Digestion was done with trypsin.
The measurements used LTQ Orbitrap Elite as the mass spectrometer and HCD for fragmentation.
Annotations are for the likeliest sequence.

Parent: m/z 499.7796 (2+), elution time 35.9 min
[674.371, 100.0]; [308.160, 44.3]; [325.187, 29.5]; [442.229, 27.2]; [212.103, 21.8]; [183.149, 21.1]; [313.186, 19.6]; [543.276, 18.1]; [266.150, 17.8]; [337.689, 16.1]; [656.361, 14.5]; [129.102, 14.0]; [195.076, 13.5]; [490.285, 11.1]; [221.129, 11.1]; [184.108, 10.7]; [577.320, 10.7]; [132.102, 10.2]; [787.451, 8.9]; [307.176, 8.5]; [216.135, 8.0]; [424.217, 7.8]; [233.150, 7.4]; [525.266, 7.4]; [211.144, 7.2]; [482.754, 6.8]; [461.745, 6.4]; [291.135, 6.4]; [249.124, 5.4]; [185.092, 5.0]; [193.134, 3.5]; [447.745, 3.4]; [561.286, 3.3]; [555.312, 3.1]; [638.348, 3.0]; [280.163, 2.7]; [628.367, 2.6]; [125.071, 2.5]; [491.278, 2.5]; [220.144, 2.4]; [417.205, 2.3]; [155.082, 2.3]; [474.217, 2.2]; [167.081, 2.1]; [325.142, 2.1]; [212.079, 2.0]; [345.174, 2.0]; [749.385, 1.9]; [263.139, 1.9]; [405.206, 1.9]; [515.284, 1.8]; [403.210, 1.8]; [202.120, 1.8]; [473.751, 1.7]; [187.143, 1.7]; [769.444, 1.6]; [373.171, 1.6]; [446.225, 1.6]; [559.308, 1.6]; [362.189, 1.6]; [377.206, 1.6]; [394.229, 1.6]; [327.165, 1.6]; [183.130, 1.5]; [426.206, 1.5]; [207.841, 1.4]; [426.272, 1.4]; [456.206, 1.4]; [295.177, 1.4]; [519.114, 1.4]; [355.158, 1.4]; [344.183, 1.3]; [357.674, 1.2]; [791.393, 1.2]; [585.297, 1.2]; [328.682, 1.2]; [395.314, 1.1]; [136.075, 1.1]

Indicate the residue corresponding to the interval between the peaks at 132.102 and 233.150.
They sit 101.048 apart, and that matches threonine (T) (residue mass 101.048).

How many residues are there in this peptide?
9 residues long.

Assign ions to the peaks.
ion	m/z
y1 +I	132.10
y2 +T	233.15
y3 +E	362.19
y4 +K	490.29
y5 +S	577.32
y6 +P	674.37
y6^2+	337.69
y7 +L	787.45
y7^2+	394.23
b2 +NP	212.10
b3 +L	325.19
y3-H2O	344.18
y5-H2O	559.31
y5-H2O^2+	280.16
y6-H2O	656.36
y6-H2O^2+	328.68
y7-H2O	769.44
b2-NH3	195.08
b3-H2O	307.18
b3-NH3	308.16
b4-NH3	405.21
b7-NH3	749.39
a2	184.11
internal-PS-H2O	167.08
internal-PL-CO	183.15
internal-PS	185.09
internal-PL	211.14
internal-SK	216.14
internal-PSK-H2O	295.18
internal-PSK	313.19
internal-SKE-H2O	327.17
internal-SKE	345.17
internal-LPSK	426.27
internal-PSKE	442.23
internal-SKET	446.23
internal-PSKET	543.28

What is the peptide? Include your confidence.
1. NPLPSKETI | confident

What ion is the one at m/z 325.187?
The signal at m/z 325.187 is annotated b3: the first 3 residues (NPL), charge 1+.

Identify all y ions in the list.
y1, y2, y3, y4, y5, y6 and y7.

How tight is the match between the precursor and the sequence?
That is an error of +0.2 ppm, since the calculated m/z is 499.7795.

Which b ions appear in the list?
b2 and b3.